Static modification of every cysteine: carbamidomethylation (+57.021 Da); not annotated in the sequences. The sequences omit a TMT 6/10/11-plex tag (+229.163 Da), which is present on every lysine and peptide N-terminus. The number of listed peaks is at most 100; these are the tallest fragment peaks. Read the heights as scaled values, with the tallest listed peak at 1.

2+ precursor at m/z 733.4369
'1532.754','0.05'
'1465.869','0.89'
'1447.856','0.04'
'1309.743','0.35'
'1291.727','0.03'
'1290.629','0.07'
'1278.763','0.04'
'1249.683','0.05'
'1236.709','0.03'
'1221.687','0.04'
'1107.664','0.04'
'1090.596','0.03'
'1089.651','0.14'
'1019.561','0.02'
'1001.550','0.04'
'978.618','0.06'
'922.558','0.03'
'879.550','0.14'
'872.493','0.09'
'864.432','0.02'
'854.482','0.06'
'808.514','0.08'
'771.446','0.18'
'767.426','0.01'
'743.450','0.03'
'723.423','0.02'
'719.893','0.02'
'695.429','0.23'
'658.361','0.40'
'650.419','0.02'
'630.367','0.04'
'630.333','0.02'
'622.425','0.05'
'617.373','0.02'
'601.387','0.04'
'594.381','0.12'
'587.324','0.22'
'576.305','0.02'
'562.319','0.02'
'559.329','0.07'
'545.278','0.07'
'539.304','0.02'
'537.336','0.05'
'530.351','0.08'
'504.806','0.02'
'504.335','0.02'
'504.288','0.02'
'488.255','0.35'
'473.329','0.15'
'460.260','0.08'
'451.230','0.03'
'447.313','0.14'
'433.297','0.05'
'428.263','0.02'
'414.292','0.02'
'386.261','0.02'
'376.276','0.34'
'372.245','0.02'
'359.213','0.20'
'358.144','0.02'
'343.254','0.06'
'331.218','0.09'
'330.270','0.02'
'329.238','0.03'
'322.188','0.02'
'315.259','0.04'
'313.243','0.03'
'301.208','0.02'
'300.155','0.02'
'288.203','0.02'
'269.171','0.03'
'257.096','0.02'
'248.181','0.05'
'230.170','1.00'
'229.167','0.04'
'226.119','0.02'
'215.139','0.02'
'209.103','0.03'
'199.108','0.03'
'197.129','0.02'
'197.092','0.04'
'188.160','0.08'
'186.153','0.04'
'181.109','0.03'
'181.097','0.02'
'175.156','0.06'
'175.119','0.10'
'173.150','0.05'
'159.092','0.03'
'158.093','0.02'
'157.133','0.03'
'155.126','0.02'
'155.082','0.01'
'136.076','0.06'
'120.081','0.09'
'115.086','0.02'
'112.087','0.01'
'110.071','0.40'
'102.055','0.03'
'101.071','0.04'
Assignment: EEVAITFAK (prob. 0.99)
Modifications: only the fixed ones; Theoretical neutral mass: 1464.8594 Da; Error: -0.1 ppm; Cleavages seen: 8 of 8; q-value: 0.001; Organism: Homo sapiens; Neutral mass: 1464.859 Da; Specificity: one end was not made by the enzyme; Stretches of unproven order: none
What each peak is:
ion	m/z
imm(E)	102.055
imm(F)	120.081
tag ion	230.170
internal EVA	300.155
a1+	331.218
b1+	359.213
y1+	376.276
y2+	447.313
a2+	460.260
b2+	488.255
a3+	559.329
b3+	587.324
y3+	594.381
a4+	630.367
b4+	658.361
y4+	695.429
a5+	743.450
b5+	771.446
y5+	808.514
b6-H2O+	854.482
b6+	872.493
y6+	879.550
y7+	978.618
b7-H2O+	1001.550
b7+	1019.561
y8-H2O+	1089.651
b8+	1090.596
y8+	1107.664
prec+	1465.869

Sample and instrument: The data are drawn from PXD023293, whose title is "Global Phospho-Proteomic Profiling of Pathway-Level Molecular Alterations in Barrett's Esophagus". This sample is of Homo sapiens origin. Experimental condition: material: esophageal biopsy; multiplexed: Barrett's esophagus, paired adjacent normal and non-Barrett's control biopsies. Cleavage enzyme: trypsin. Spectra were acquired on Q Exactive HF-X. The software merged each recognised isotope cluster into one peak at charge 1.